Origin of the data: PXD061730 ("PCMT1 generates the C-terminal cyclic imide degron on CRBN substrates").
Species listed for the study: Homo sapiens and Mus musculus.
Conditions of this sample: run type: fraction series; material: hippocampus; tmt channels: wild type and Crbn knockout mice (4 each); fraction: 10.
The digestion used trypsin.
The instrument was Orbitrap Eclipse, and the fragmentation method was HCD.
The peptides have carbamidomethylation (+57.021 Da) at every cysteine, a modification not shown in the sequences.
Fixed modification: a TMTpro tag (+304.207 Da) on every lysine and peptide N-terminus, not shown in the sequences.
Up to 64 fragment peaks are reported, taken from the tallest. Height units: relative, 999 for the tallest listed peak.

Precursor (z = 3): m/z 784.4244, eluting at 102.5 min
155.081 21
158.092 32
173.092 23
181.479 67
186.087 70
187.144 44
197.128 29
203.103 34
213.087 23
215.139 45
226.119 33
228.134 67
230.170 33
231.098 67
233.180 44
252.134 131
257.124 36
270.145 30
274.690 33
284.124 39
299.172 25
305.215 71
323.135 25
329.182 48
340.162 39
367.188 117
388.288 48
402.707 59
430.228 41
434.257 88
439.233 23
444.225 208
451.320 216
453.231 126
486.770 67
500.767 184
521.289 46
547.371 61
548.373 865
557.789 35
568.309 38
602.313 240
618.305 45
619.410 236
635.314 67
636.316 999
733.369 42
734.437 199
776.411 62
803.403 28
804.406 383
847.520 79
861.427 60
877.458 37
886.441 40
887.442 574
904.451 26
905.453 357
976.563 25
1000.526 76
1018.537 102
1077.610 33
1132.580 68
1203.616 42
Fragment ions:
636.316  b3
548.373  y2
887.442  b6-H2O
804.406  b5
905.453  b6
619.410  y3
451.320  y1
734.437  y4
252.134  int. PAT-H2O
1018.537  b7
434.257  b1
847.520  y5
1000.526  b7-H2O
305.215  intact tag
186.087  int. NA
1132.580  b8
231.098  int. TE
228.134  int. IN
776.411  a5
329.182  int. TIN
521.289  b2
618.305  b3-H2O
215.139  int. TI
187.144  int. TI-CO
733.369  b4
1203.616  b9
284.124  int. DPA
568.309  int. PATINA
877.458  a6
257.124  int. NAA
203.103  int. TE-CO
1077.610  y7
274.690  y2++
158.092  int. NA-CO
270.145  int. PAT
197.128  int. TI-H2O
976.563  y6
299.172  int. INA
213.087  int. DP
173.092  int. AT
155.081  int. AT-H2O
Putative IDs:
* ESDPATINAATEIDAPK (99%)
Calculated monoisotopic mass: 2350.2513 Da | Explained intensity: 77% | Cleavages seen: 16 of 16 | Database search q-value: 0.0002 | Protein match: Tenascin (Tnc, Q80YX1) | Neutral mass: 2350.251 Da | Order not fixed by the main ion series: none